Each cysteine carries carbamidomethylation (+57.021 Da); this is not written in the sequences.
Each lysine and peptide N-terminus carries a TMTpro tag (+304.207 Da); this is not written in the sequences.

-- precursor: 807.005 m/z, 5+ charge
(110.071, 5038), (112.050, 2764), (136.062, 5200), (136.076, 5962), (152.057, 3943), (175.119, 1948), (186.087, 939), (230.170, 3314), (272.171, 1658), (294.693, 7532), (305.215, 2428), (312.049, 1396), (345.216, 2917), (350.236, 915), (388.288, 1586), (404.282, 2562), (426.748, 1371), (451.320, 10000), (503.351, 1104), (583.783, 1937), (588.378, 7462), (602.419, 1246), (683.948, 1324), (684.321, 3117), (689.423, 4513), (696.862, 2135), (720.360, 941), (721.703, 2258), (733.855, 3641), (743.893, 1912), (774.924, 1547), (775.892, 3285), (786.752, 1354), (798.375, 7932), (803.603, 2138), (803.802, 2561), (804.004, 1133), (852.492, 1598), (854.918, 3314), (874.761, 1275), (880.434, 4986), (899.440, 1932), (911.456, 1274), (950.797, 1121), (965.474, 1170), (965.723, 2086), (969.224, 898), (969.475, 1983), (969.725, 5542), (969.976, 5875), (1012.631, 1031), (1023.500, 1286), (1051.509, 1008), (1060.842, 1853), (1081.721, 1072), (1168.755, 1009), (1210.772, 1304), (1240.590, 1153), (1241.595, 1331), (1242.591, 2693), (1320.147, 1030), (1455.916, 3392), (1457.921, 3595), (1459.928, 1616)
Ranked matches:
* SREESSGEGSGVEILANRPYTDGPGGSGQYTHK (prob. 0.90)
Modifications: only the fixed ones; Elemental formula: C158[13C]14H270N46[15N]4O61; Calculated monoisotopic mass: 4029.9914 Da; Intensity explained: 53%; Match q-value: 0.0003; Taxon: Homo sapiens; Precursor neutral mass: 4029.989 Da; Stretches of unproven order: S1-E8, G9-G11, A16-R18, P19-D22, P24-G25, G26-Q29
Interpreted peaks:
ion	m/z
y1	451.32
y2	588.38
y2(2+)	294.69
y3	689.42
y3(2+)	345.22
y4	852.49
y4(2+)	426.75
y11(2+)	696.86
b8(2+)	583.78
b11(2+)	684.32
b12(2+)	733.86
b13(2+)	798.38
b14(2+)	854.92
b15(2+)	911.46
b18(3+)	721.70
b22(2+)	1320.15
b22(3+)	880.43
b23(3+)	899.44
b25(3+)	950.80
p-NH3(5+)	803.60
int AN	186.09
immonium H	110.07
immonium Y	136.08
whole tag	305.22
p-NH3(5+) isotope	803.80
p-NH3(5+) 2nd isotope	804.00

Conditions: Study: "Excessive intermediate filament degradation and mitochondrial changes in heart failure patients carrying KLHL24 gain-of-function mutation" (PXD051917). Material from Homo sapiens was analysed. Proteolysis: trypsin. Acquisition: HCD on Orbitrap Exploris 480.